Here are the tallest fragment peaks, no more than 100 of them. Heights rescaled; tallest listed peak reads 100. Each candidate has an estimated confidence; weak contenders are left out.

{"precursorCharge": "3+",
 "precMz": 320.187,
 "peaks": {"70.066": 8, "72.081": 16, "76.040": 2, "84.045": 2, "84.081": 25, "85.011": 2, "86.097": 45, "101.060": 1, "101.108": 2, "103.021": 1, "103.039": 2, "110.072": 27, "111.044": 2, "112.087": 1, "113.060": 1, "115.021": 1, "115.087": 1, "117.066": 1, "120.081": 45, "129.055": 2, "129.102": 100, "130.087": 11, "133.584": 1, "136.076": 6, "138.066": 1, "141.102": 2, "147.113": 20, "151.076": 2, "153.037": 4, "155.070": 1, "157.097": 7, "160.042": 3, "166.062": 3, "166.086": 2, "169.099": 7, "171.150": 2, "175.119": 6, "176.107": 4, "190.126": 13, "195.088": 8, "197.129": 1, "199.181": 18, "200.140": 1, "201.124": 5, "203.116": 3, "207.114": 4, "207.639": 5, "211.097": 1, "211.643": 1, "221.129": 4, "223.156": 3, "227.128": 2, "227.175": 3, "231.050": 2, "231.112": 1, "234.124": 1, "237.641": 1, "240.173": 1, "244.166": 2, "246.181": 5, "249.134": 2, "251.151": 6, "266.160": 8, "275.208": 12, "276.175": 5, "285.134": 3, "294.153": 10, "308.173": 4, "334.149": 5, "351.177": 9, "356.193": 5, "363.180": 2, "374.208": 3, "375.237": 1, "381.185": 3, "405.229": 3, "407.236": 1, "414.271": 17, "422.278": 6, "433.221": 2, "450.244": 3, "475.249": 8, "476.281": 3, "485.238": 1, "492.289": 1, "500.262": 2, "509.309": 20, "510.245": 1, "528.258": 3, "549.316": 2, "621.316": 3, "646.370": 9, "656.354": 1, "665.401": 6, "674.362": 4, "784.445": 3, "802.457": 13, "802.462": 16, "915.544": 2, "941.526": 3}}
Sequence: (+43.01)-LHGVSFKK (0.90)
Share of listed intensity explained: 60%; Cleavages seen: 7 of 7; Measured neutral mass: 957.539 Da
Peak labels:
m/z 147.11: y1+
m/z 275.21: y2+
m/z 422.28: y3+
m/z 211.64: y3++
m/z 509.31: y4+
m/z 665.40: y6+
m/z 802.46: y7+
m/z 157.10: b1+
m/z 294.15: b2+
m/z 351.18: b3+
m/z 450.24: b4+
m/z 130.09: y1-NH3+
m/z 784.45: y7-H2O+
m/z 129.10: a1+
m/z 266.16: a2+
m/z 195.09: HG internal
m/z 381.19: HGVS internal
m/z 72.08: immonium V
m/z 84.08: immonium K-NH3
m/z 86.10: immonium L/I
m/z 101.11: immonium K
m/z 110.07: immonium H
m/z 120.08: immonium F

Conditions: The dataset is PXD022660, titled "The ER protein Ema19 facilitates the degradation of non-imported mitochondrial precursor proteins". The study covers Chlamydomonas reinhardtii and Saccharomyces cerevisiae. Cleavage enzyme: trypsin. Mass spectrometer: Q Exactive HF. Charge deconvolution was applied to those fragments whose charge was readable.